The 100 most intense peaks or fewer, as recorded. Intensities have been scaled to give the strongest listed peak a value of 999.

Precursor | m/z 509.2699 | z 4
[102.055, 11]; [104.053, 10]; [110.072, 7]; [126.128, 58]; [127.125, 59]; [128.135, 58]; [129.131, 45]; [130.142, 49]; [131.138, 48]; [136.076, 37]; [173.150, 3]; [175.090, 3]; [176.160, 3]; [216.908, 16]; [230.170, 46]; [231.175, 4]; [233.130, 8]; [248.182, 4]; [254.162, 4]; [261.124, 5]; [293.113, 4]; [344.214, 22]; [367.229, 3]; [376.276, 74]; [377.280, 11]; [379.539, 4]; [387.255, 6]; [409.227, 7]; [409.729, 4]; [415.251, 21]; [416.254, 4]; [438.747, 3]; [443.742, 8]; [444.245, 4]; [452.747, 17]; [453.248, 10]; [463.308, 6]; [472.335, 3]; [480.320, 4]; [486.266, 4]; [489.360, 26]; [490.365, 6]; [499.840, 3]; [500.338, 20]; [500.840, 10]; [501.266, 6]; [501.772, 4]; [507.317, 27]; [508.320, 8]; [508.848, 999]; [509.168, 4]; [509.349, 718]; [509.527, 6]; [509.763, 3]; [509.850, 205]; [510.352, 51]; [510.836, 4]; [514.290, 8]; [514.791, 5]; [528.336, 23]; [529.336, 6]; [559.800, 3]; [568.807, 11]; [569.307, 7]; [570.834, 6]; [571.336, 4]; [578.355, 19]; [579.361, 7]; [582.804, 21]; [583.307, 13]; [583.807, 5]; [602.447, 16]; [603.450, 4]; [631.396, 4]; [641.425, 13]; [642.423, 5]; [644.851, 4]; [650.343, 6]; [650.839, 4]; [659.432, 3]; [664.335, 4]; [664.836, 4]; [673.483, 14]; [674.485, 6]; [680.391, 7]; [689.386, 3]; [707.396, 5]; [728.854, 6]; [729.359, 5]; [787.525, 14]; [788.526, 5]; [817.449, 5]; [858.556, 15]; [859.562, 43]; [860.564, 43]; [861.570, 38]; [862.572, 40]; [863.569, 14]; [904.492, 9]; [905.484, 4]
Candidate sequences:
#1 [+229.1629]-HLAEHSPYYEAMK[+229.1629] (confidence 99%)
Mods: a TMT 6/10/11-plex tag on the N-terminus and a TMT 6/10/11-plex tag on K13 | Formula: C87[13C]8H142N20[15N]2O25S | Calculated monoisotopic mass: 2033.0446 Da | Error: +2.9 ppm | Matched intensity: 22% | Backbone bonds with an ion: 11 of 12 | Protein: Heat shock protein 75 kDa, mitochondrial (Trap1, Q5XHZ0) | Residues: 508-520 | Species: Rattus norvegicus | Observed mass: 2033.050 Da | Order not shown by the fragments: A3-E4
Ion assignments:
m/z 376.276: y(1)+
m/z 507.317: y(2)+
m/z 254.162: y(2)++
m/z 578.355: y(3)+
m/z 707.396: y(4)+
m/z 367.229: b(1)+
m/z 480.320: b(2)+
m/z 680.391: b(4)+
m/z 817.449: b(5)+
m/z 409.227: b(5)++
m/z 904.492: b(6)+
m/z 452.747: b(6)++
m/z 501.266: b(7)++
m/z 582.804: b(8)++
m/z 664.335: b(9)++
m/z 728.854: b(10)++
m/z 689.386: y(4)-H2O+
m/z 443.742: b(6)-H2O++
m/z 102.055: immonium E
m/z 104.053: immonium M
m/z 110.072: immonium H
m/z 136.076: immonium Y
m/z 230.170: whole tag
m/z 126.128: reporter
m/z 127.125: reporter
m/z 128.135: reporter
m/z 129.131: reporter
m/z 130.142: reporter
m/z 131.138: reporter
m/z 231.175: whole tag isotope
m/z 377.280: y(1)+ isotope
m/z 409.729: b(5)++ isotope
m/z 444.245: b(6)-H2O++ isotope
m/z 453.248: b(6)++ isotope
m/z 501.772: b(7)++ isotope
m/z 508.320: y(2)+ isotope
m/z 579.361: y(3)+ isotope
m/z 583.307: b(8)++ isotope
m/z 583.807: b(8)++ 2nd isotope
m/z 664.836: b(9)++ isotope
m/z 729.359: b(10)++ isotope

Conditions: Species sampled: Rattus norvegicus. The sample: material: adenohypophysis; multiplexed conditions: negative control and GnRH (gonadorelin) treated. Proteins were proteolysed with trypsin. Tandem mass spectra were obtained on Q Exactive HF by means of HCD fragmentation.